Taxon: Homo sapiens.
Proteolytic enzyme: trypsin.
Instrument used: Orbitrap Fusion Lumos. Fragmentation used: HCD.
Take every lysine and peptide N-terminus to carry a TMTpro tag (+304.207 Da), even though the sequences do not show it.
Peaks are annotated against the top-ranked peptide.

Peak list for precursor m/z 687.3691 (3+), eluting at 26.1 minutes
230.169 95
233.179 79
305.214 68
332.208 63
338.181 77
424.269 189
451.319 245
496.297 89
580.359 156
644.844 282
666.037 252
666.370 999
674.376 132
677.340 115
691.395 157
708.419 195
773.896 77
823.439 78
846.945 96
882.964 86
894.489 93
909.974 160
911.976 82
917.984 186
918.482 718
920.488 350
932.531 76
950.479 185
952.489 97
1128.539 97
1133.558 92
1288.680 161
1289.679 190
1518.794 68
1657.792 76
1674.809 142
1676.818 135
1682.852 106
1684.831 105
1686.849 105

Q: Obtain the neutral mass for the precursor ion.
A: Take the m/z, subtract 1.00728, multiply what remains by 3, and you get 2059.085 Da.

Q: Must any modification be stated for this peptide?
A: Yes, it has oxidation on M7.

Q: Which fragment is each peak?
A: 305.21 is cleaved tag, 451.32 is y1, 580.36 is y2, 674.38 is b3-NH3, 691.40 is b3, 708.42 is y3, 823.44 is y4, 894.49 is y5, 932.53 is b5, 1128.54 is y7

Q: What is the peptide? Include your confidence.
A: TRELQSM[+15.9949]ADQEK
Estimated confidence: confident

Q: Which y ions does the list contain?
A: y1, y2, y3, y4, y5 and y7.

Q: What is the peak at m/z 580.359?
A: The ion y2 accounts for m/z 580.359: the last 2 residues (EK), charge 1+.

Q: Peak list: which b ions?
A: b3 and b5.

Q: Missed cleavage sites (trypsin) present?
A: 1; cleavage was missed after R2.